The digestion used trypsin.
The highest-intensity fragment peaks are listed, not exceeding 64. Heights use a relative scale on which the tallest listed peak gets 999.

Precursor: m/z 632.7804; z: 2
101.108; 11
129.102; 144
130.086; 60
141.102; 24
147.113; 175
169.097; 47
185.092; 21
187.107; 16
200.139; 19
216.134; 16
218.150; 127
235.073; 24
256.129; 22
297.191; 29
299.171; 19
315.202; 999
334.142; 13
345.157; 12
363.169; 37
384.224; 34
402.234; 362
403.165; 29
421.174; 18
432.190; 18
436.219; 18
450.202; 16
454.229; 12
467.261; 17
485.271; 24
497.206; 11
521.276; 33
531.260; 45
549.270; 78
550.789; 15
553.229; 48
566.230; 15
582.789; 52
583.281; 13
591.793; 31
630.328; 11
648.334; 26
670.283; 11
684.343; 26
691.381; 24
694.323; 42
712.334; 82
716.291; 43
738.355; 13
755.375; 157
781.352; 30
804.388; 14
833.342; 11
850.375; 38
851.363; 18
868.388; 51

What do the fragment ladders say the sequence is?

Charge 2+ and m/z 632.7804 put the neutral mass of the precursor at 1263.546 Da.

y series, read from the C-terminus, beginning at water plus a proton (19.018):
y1 147.113: +128.095 = K
y2 218.150: +71.037 = A
y3 315.202: +97.052 = P
y4 402.234: +87.032 = S
y5 553.229: +150.995 = C(+47.98)
y6 716.291: +163.062 = Y
Final y -> MH+: 548.26 = a stretch that the mass alone does not identify

Here is the b series, read from the N-terminus and starting from a proton (1.007):
b2 216.134: +215.127 = a gap that could be K + S
b3 363.169: +147.035 = M(+15.99)
b4 450.202: +87.033 = S
b5 549.270: +99.068 = V
b6 712.334: +163.064 = Y

From these steps alone: [215.127 Da]M(+15.99)SVYC(+47.98)SPAK.

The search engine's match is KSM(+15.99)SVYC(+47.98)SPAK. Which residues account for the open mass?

215.127: KS, 215.127 by calculation
Its calculated mass is 1263.548 Da, and the precursor gives 1263.546.

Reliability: strong, 90%
Assigned peaks:
101.108,a1+
129.102,y1-H2O+
130.086,y1-NH3+
141.102,int(PA-CO)
147.113,y1+
169.097,int(PA)
185.092,int(SP)
187.107,int(SV)
200.139,y2-H2O+
216.134,b2+
218.150,y2+
235.073,int(SM(+15.99))
256.129,int(SPA)
297.191,y3-H2O+
299.171,b3-CH4SO+
315.202,y3+
334.142,int(M(+15.99)SV)
345.157,b3-H2O+
363.169,b3+
384.224,y4-H2O+
402.234,y4+
421.174,int(SM(+15.99)SV)
432.190,b4-H2O+
450.202,b4+
485.271,b5-CH4SO+
497.206,int(M(+15.99)SVY)
521.276,a5+
531.260,b5-H2O+
549.270,b5+
553.229,y5+
648.334,b6-CH4SO+
684.343,a6+
694.323,b6-H2O+
712.334,b6+
716.291,y6+